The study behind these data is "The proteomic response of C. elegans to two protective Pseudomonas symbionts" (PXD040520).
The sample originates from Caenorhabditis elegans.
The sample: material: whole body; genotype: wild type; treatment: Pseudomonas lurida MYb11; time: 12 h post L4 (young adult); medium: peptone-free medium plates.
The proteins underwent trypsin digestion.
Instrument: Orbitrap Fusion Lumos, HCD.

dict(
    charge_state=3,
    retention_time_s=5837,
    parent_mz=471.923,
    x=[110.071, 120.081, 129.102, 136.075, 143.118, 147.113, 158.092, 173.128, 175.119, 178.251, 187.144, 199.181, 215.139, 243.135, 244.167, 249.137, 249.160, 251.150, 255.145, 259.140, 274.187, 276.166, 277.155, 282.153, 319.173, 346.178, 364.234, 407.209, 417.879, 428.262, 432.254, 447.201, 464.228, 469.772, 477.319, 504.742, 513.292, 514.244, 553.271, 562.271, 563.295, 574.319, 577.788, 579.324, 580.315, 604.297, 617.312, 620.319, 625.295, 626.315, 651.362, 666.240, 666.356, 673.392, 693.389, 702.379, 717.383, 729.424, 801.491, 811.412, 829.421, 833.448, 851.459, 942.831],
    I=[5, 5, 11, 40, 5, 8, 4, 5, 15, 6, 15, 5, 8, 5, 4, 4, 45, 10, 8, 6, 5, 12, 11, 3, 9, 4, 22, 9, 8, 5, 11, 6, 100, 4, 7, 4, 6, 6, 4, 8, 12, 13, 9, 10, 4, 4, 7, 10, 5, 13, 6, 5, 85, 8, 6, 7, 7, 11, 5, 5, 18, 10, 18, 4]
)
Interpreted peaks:
- 110.07: Imm-H
- 158.09: y(1)-NH3
- 175.12: y(1)
- 199.18: a(2)
- 259.14: y(2)-NH3
- 276.17: y(2)
- 282.15: y(5)^2
- 364.23: b(3)
- 407.21: y(3)
- 447.20: y(4)-NH3
- 464.23: y(4)
- 477.32: b(4)
- 563.30: y(5)
- 620.32: y(6)
- 693.39: b(6)
- 833.45: b(8)-H2O
- 851.46: b(8)
Assignment: LLHITDTGVGMTR [99%]
PTMs: none; Chemical formula: C60H104N18O19S; Matched intensity: 34%; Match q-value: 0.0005; Protein's organism: Caenorhabditis elegans; Neutral mass: 1412.747 Da